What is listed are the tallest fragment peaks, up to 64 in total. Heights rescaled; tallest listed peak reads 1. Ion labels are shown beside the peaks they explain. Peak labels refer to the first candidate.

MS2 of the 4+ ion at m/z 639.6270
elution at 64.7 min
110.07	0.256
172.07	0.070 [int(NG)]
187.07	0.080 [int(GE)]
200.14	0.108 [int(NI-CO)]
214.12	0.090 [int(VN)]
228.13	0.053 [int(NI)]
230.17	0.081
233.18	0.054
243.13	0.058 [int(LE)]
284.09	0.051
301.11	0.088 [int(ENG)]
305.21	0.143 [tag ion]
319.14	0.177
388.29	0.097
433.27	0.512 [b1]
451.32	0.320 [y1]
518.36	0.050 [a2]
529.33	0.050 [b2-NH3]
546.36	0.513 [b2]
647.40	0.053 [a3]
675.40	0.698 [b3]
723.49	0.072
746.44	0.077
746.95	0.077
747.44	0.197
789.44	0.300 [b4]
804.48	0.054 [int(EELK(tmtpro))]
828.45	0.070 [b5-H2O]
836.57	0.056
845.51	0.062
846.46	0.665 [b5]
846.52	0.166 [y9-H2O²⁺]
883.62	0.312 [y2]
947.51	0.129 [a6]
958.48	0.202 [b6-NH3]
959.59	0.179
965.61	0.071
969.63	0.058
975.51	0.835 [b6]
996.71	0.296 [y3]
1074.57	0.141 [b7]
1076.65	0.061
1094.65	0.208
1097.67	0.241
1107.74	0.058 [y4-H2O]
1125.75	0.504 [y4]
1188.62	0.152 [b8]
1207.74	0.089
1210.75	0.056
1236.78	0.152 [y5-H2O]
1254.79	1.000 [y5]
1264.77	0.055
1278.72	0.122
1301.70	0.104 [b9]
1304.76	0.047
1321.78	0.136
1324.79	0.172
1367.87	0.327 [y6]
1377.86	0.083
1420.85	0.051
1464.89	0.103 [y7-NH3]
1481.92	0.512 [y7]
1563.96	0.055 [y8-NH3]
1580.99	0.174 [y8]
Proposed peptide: (tmtpro)-QLENGEVNIEELK(tmtpro)K(tmtpro)
How sure: 99%
Mods: a TMTpro tag on the N-terminus, a TMTpro tag on K13 and a TMTpro tag on K14 | Elemental formula: C94[13C]21H194N22[15N]6O35 | Calculated monoisotopic mass: 2554.4788 Da | Error: +0.0 ppm | Matched intensity: 76% | Cleavages seen: 13 of 13 | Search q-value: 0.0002 | Protein's organism: Rattus norvegicus | Measured neutral mass: 2554.479 Da | Stretches of unproven order: none

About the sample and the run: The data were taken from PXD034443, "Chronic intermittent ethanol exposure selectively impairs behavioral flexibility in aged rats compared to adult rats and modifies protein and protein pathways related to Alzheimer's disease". The sample was prepared from Rattus norvegicus. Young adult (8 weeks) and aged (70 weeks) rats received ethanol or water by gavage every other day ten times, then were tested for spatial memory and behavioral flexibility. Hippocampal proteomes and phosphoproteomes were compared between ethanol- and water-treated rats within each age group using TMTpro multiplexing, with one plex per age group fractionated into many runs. Experimental condition: material: hippocampus; time: aged (70 weeks old at start); tmt mix: ethanol gavage and water gavage rats; fraction: 23. The protease here was trypsin. The instrument was Q Exactive HF.